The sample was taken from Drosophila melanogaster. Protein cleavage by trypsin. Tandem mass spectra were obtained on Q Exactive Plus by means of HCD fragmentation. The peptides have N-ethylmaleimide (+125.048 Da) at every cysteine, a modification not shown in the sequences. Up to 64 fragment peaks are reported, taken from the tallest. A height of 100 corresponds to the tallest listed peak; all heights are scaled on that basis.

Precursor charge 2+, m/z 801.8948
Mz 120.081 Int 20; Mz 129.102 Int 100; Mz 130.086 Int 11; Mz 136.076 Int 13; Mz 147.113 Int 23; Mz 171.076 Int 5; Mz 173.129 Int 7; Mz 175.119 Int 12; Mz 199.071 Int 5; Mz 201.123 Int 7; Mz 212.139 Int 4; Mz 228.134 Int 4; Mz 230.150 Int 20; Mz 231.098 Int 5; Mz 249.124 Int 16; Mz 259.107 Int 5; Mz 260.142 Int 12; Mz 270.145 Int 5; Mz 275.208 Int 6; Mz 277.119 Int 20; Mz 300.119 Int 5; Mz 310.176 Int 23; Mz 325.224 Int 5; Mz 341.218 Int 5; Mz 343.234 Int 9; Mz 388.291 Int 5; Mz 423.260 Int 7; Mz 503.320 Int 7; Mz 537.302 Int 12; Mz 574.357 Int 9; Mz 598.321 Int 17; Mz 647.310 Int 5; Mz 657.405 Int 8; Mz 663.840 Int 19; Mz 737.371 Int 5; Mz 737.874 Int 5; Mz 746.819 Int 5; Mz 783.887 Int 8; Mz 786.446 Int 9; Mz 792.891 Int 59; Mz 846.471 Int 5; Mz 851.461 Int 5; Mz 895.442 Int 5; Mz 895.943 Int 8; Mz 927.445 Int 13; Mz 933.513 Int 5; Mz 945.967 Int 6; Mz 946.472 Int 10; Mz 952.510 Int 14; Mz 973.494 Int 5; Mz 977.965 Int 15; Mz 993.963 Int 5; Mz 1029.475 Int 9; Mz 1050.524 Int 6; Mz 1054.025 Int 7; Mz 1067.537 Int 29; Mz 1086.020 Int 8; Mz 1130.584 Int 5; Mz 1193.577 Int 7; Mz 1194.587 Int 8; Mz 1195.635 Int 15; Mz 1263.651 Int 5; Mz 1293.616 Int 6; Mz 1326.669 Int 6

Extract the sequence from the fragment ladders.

Precursor m/z = 801.8948, charge = 2+, neutral mass = 1601.775 Da.

y series, C-terminal end first, starting from the mass of water plus a proton (19.018):
y1 147.113: +128.095 = K
y2 310.176: +163.063 = Y
y3 423.260: +113.084 = L/I
y4 537.302: +114.042 = N
y? 851.461: +314.159 = maybe K + W; order not shown
y? 952.510: +101.049 = T
y? 1067.537: +115.027 = D
y? 1195.635: +128.098 = K
y? 1326.669: +131.034 = M
Last y ion to MH+: 276.11 = maybe E + F; order not shown

b series, N-terminal end first, starting from the mass of a proton (1.007):
b2 277.119: +276.112 = maybe E + F; order not shown
b? 1293.616: +1016.497 = an unassigned stretch
Difference between MH+ less water and the last b ion: 291.16 = maybe K + Y; order not shown

What the steps support is (276.112 Da)MKDT(314.159 Da)NLYK; they leave the rest open. L = Leu or Ile.

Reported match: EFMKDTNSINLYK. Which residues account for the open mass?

- EF: calculated 276.111, observed 276.112
- NSI: calculated 314.159, observed 314.159
Calculated mass 1601.776 Da; observed 1601.775 Da.

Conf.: very high
Fragment ions: 120.081 imm. F, 129.102 y1-H2O, 130.086 y1-NH3, 136.076 imm. Y, 147.113 y1, 173.129 int SI-CO, 201.123 int SI, 228.134 int IN, 249.124 a2, 259.107 b2-H2O, 260.142 int MK, 277.119 b2, 310.176 y2, 341.218 int INL, 423.260 y3, 537.302 y4, 598.321 y10^2+, 647.310 b11^2+, 663.840 y11^2+, 737.371 y12^2+, 737.874 y12^2+ isotope, 792.891 prec-H2O^2+, 851.461 y7, 952.510 y8, 1067.537 y9, 1195.635 y10, 1293.616 b11, 1326.669 y11